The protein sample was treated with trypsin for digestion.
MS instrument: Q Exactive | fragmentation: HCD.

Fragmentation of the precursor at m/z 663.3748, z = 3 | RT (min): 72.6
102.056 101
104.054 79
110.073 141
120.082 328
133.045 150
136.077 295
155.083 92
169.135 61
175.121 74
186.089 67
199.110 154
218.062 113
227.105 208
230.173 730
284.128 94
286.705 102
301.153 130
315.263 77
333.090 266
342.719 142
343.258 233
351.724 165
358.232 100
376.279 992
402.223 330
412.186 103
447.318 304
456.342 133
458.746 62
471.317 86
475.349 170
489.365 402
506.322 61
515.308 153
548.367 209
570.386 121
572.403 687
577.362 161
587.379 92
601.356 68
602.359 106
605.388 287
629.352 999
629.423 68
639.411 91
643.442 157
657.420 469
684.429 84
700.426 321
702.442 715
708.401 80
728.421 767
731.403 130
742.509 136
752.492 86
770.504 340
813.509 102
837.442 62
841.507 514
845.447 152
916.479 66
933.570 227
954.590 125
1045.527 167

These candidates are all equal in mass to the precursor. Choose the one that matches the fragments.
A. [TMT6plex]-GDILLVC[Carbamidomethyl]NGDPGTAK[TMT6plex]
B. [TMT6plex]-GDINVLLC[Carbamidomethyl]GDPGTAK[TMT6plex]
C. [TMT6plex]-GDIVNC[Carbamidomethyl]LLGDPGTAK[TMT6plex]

[TMT6plex]-GDINVLLC[Carbamidomethyl]GDPGTAK[TMT6plex] (B).

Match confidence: 0.99
Labelled peaks: imm. C(cam) = 133.045; internal-PG = 155.083; internal-C[Carbamidomethyl]G = 218.062; whole tag = 230.173; internal-C[Carbamidomethyl]GD = 333.090; y5-H2O++ = 342.719; y5++ = 351.724; y1 = 376.279; b2 = 402.223; y2 = 447.318; b3 = 515.308; y3 = 548.367; y4-H2O = 587.379; a4 = 601.356; y4 = 605.388; b4 = 629.352; y5-H2O = 684.429; a5 = 700.426; y5 = 702.442; b5 = 728.421; a6 = 813.509; b6 = 841.507; b7 = 954.590